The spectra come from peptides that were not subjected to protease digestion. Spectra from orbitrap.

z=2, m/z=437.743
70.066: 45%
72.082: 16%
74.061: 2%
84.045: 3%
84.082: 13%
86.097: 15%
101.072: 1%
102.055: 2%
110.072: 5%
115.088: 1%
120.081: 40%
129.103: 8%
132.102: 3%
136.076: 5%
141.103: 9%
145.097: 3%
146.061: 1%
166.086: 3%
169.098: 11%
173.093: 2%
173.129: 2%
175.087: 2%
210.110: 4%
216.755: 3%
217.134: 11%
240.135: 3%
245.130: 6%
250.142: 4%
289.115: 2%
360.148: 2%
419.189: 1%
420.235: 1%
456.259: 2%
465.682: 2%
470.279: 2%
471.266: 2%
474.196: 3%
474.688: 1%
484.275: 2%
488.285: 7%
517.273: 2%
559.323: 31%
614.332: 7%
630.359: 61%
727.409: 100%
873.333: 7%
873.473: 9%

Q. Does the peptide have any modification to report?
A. No, nothing to report.

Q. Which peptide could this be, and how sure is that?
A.
1. FPAAAREL, 0.99

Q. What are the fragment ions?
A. 132.102 = y1, 488.285 = y4, 559.323 = y5, 630.359 = y6, 727.409 = y7, 245.130 = b2, 614.332 = b6, 470.279 = y4-H2O, 217.134 = a2, 141.103 = int. PA-CO, 169.098 = int. PA, 240.135 = int. PAA, 70.066 = immonium P, 84.045 = immonium E-H2O, 86.097 = immonium L/I, 102.055 = immonium E, 120.081 = immonium F

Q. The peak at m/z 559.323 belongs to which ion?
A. m/z 559.323, ion y5, the last 5 residues (AAREL), charge 1+.

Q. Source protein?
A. Bifunctional peptidase and (3S)-lysyl hydroxylase JMJD7 (JMJD7, P0C870), residues 16 to 23.

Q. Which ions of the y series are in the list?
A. y1, y4, y5, y6 and y7.